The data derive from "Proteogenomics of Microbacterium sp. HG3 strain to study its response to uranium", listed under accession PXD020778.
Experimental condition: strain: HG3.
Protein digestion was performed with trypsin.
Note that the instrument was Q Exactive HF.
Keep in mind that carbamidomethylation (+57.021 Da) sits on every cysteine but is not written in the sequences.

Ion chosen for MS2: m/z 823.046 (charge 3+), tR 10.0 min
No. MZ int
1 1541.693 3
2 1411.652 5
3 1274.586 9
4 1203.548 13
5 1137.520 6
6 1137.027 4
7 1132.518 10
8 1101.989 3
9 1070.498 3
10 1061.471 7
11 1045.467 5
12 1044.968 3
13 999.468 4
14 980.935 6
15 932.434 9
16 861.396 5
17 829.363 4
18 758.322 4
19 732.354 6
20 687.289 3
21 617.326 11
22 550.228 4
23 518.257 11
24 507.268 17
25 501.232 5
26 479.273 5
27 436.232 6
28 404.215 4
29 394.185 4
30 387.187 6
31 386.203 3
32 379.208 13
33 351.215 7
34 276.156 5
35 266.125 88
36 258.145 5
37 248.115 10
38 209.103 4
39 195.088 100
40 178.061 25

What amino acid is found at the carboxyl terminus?
Lysine, K.

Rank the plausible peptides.
#1 GHAIGAPGHEEHAAAEAEDVNQEK (prob. 99%)

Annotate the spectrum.
y2+ 276.16
y3+ 404.22
y4+ 518.26
y5+ 617.33
y6+ 732.35
y7+ 861.40
y8+ 932.43
y9+ 1061.47
y10+ 1132.52
y11+ 1203.55
y12+ 1274.59
y13+ 1411.65
y18++ 980.94
y20++ 1044.97
y22++ 1137.03
b2+ 195.09
b3+ 266.13
b4+ 379.21
b5+ 436.23
b6+ 507.27
y2-H2O+ 258.15
y3-H2O+ 386.20
y3-NH3+ 387.19
y4-NH3+ 501.23
b3-H2O+ 248.12
a4+ 351.22
a6+ 479.27
HA internal 209.10
PGHEE internal 550.23
PGHEEH internal 687.29
y20++ M+1 1045.47
y22++ M+1 1137.52

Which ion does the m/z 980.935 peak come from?
m/z 980.935 is labelled y18++, which refers to the last 18 residues (PGHEEHAAAEAEDVNQEK), charge 2+.

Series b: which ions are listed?
b2, b3, b4, b5 and b6.

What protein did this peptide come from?
F0F1 ATP synthase subunit alpha (atpA, A0ACD4B1R8, Microbacterium maritypicum), residues 516 to 539.

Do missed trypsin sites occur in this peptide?
None.